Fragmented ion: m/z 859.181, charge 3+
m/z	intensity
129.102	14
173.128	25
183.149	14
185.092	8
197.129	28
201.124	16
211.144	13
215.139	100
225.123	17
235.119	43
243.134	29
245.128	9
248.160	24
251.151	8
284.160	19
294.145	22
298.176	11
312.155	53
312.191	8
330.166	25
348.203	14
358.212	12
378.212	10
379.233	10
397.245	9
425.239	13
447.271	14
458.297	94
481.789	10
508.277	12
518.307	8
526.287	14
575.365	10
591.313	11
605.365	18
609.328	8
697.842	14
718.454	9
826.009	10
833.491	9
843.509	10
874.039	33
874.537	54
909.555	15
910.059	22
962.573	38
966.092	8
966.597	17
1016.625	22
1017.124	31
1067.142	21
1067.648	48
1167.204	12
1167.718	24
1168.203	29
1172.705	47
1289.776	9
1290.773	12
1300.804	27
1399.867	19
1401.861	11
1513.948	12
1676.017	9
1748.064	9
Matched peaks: y(2) (248.160) | y(4) (458.297) | y(5) (605.365) | y(6) (718.454) | y(8) (962.573) | y(8)^2 (481.789) | y(10) (1172.705) | y(11) (1300.804) | y(12) (1399.867) | y(15)^2 (874.039) | y(16)^2 (909.555) | y(17)^2 (966.092) | y(18)^2 (1016.625) | y(19)^2 (1067.142) | y(21)^2 (1167.204) | b(2) (243.134) | b(3) (330.166) | y(1)-H2O (129.102) | b(2)-H2O (225.123) | b(3)-H2O (312.155) | b(4)-H2O (425.239) | b(5)-H2O (526.287) | a(2) (215.139) | int. LS-CO (173.128) | int. PL-CO (183.149) | int. LS (201.124) | int. PL (211.144) | int. PH (235.119) | int. PF (245.128) | int. HL (251.151) | int. PLT (312.191) | int. PHL (348.203) | int. LPF (358.212) | int. PHLV (447.271) | int. PHLVK (575.365) | y(15)^2 iso1 (874.537) | y(16)^2 iso1 (910.059) | y(17)^2 iso1 (966.597) | y(18)^2 iso1 (1017.124) | y(19)^2 iso1 (1067.648) | y(21)^2 iso1 (1167.718) | y(21)^2 iso2 (1168.203)
First choice: ELSLTTLAPHLVKPLPFLFPLTK (0.99)
PTMs: none; Cleavages seen: 15 of 22; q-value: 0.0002; Observed mass: 2574.521 Da

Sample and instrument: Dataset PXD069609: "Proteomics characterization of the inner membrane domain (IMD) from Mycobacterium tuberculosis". organism=Mycobacterium tuberculosis TBR27. Experimental condition: material: inner membrane domain fraction; medium: Middlebrook 7H9 with OADC. Enzymatic digestion was performed using trypsin. Acquisition instrument: Q Exactive.